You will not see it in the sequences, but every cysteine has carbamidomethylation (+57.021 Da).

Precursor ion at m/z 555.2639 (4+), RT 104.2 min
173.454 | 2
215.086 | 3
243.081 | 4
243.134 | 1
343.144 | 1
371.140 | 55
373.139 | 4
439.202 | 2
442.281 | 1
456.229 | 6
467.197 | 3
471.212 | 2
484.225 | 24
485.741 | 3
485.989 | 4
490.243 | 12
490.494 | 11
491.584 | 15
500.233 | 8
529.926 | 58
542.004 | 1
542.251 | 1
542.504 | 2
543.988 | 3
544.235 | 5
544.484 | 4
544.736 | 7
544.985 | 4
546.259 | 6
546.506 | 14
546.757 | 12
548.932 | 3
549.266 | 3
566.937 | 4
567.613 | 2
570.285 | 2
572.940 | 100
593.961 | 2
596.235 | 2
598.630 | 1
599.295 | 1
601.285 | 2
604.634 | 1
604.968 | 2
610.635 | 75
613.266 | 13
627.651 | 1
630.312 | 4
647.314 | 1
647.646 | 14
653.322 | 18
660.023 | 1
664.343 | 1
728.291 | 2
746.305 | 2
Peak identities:
y8^2	500.23
y10^2	630.31
y12^3	491.58
y13^3	529.93
y14^3	572.94
y15^3	610.64
y16^3	653.32
y16^4	490.24
b6	746.31
b2-18	243.08
b3-18	371.14
b4-18	484.23
b5-18	613.27
b6-18	728.29
b8-18^2	471.21
b10-18^2	601.29
internal LE	243.13
y16^4 iso1	490.49
Leading candidate: EMQLEDGRFLMSAERYDK - 0.90
Modifications: none; Share of listed intensity explained: 76%; Cleavages seen: 7 of 17; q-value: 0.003; From protein: von Willebrand factor A domain-containing protein 8 (Vwa8, Q8CC88); Organism: Mus musculus; Order taken from the database: E1-M2, G7-R8, F9-L10, M11-K18

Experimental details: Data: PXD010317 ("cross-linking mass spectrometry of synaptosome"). The sample comes from Mus musculus. The sample: run type: fraction series; strain: C57BL/6; material: cerebellum; extract: synaptosome fraction; treatment: DSSO cross-linking; fraction: SCX fraction 19. The digest was prepared with trypsin. The instrument was LTQ Orbitrap Elite, and the fragmentation method was CID.